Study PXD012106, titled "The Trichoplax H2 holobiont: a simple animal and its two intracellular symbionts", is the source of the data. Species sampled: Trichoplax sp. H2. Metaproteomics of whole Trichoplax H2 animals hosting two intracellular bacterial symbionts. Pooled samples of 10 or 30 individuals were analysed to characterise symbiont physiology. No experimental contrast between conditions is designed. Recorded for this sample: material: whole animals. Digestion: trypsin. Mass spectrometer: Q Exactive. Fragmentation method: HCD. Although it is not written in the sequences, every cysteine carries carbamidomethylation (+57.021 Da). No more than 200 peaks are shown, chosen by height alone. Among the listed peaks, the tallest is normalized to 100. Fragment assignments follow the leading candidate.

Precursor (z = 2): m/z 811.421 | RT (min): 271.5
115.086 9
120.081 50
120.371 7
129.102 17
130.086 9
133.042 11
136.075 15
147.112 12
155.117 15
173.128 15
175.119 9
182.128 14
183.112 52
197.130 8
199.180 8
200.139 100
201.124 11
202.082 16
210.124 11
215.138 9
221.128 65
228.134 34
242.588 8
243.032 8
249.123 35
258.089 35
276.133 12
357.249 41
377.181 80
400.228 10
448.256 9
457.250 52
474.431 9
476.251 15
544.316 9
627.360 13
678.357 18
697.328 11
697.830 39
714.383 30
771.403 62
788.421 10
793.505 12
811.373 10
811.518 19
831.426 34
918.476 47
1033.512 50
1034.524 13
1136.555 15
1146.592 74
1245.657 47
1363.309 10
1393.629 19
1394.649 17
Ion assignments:
175.119: y1
400.228: y4
457.250: y5
627.360: y7
714.383: y8
771.403: y9
918.476: y10
1033.512: y11
1146.592: y12
1245.657: y13
249.123: b2
377.181: b3
476.251: b4
678.357: y14-H2O²⁺
221.128: a2
448.256: a4
200.139: int(QV-CO)
202.082: int(GSG)
228.134: int(QV)
276.133: int(FQ)
120.081: F immonium
1034.524: y11 isotope
Peptide candidates:
* TFQVLDFGSGIGGPAR (0.99)
Mods: none
Calculated mass: 1620.8260 Da
Bond coverage: 11 of 15
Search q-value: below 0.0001
Protein match: Methyltransferase type 11 domain-containing protein (TRIADDRAFT_61143, B3SA59)
Residues: 70-85
Precursor neutral mass: 1620.827 Da
Order not shown by the fragments: T1-F2, G10-I11, G13-A15